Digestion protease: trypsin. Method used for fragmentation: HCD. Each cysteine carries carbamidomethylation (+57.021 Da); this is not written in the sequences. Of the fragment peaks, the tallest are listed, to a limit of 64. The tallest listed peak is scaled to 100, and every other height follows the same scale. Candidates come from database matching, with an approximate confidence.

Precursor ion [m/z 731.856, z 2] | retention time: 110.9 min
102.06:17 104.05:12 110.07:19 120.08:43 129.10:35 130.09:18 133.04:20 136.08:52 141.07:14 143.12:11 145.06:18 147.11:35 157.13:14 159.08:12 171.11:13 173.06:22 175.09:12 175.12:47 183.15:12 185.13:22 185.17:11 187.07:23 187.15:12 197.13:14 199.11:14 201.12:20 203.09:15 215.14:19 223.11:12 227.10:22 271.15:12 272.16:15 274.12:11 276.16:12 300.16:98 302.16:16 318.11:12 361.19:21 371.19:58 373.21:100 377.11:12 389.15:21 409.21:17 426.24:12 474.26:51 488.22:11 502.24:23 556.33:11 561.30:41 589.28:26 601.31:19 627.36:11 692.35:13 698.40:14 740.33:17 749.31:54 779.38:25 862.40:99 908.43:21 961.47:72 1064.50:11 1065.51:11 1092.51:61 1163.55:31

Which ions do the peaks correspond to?
147.11  y1 +K
276.16  y2 +Q[Deamidated]
373.21  y3 +P
474.26  y4 +T
589.28  y5 +D
749.31  y6 +C
862.40  y7 +I
961.47  y8 +V
1092.51  y9 +M
1163.55  y10 +A
187.07  b2 +AD
300.16  b3 +I
371.19  b4 +A
502.24  b5 +M
601.31  b6 +V
129.10  y1-H2O
130.09  y1-NH3
159.08  a2
272.16  a3
157.13  internal IA-CO
171.11  internal TP-CO
175.09  internal AM-CO
185.13  internal IA
199.11  internal TP
203.09  internal AM
227.10  internal PQ[Deamidated]
274.12  internal IC
302.16  internal AMV
389.15  internal ICD
488.22  internal VICD
104.05  Imm-M
133.04  Imm-C(cam)

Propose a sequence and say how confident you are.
{"ADIAMVICDTPQ[Deamidated]K": 0.99}